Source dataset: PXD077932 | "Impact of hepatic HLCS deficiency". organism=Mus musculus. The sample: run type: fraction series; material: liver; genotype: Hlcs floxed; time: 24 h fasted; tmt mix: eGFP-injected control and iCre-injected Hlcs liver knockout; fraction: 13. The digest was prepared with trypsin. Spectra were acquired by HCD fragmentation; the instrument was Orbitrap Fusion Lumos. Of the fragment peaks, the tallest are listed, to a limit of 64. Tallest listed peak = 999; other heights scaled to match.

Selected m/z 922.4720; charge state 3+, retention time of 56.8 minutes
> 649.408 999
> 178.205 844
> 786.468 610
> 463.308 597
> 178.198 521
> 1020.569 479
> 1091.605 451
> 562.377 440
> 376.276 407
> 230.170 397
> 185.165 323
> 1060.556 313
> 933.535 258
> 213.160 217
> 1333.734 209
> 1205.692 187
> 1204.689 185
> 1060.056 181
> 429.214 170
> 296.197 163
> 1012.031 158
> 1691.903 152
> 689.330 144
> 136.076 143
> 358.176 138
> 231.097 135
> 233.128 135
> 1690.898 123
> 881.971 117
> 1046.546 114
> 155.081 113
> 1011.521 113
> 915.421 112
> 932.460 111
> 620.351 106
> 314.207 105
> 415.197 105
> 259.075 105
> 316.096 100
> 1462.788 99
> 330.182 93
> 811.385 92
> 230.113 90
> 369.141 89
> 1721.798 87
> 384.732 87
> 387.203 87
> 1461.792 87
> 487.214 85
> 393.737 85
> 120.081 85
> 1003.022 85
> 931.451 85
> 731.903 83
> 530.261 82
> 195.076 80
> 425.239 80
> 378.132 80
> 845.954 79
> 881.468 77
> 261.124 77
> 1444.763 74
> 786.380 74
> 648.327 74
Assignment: VLTEM[Oxidation]GPPYATQQELASFHSVSK[TMT6plex] (prob. 0.99)
Chemical formula: C120[13C]4H194N29[15N]O39S
Intensity explained: 77%
Bond coverage: 17 of 22
Protein: Alanine aminotransferase 1 (Gpt, Q8QZR5)
Species: Mus musculus
Residues the ladder does not order: V1-L2, E4-G6, P8-Y9, T11-Q12
Annotation:
> 649.408 999 = y4
> 178.205 844 = ?
> 786.468 610 = y5
> 463.308 597 = y2
> 178.198 521 = ?
> 1020.569 479 = y7
> 1091.605 451 = y8
> 562.377 440 = y3
> 376.276 407 = y1
> 230.170 397 = tag ion
> 185.165 323 = a2
> 1060.556 313 = y17++ 13C
> 933.535 258 = y6
> 213.160 217 = b2
> 1333.734 209 = y10
> 1205.692 187 = y9 13C
> 1204.689 185 = y9
> 1060.056 181 = y17++
> 429.214 170 = int PPYA
> 296.197 163 = b3-H2O
> 1012.031 158 = y16++ 13C
> 1691.903 152 = y13 13C
> 689.330 144 = int PYATQQ
> 136.076 143 = Y immonium
> 358.176 138 = int PPY
> 231.097 135 = int TE
> 233.128 135 = int PY-CO
> 1690.898 123 = y13
> 881.971 117 = y14++ 13C
> 1046.546 114 = ?
> 155.081 113 = int GP
> 1011.521 113 = y16++
> 915.421 112 = ?
> 932.460 111 = ?
> 620.351 106 = ?
> 314.207 105 = b3
> 415.197 105 = int GPPY
> 259.075 105 = ?
> 316.096 100 = ?
> 1462.788 99 = y11 13C
> 330.182 93 = ?
> 811.385 92 = ?
> 230.113 90 = int TQ
> 369.141 89 = ?
> 1721.798 87 = ?
> 384.732 87 = y5-H2O++
> 387.203 87 = ?
> 1461.792 87 = y11
> 487.214 85 = int TQQE
> 393.737 85 = y5++
> 120.081 85 = F immonium
> 1003.022 85 = y16-NH3++
> 931.451 85 = ?
> 731.903 83 = ?
> 530.261 82 = int PPYAT
> 195.076 80 = ?
> 425.239 80 = b4-H2O
> 378.132 80 = int TEM[Oxidation]
> 845.954 79 = y13++
> 881.468 77 = y14++
> 261.124 77 = int PY
> 1444.763 74 = y11-NH3
> 786.380 74 = ?
> 648.327 74 = ?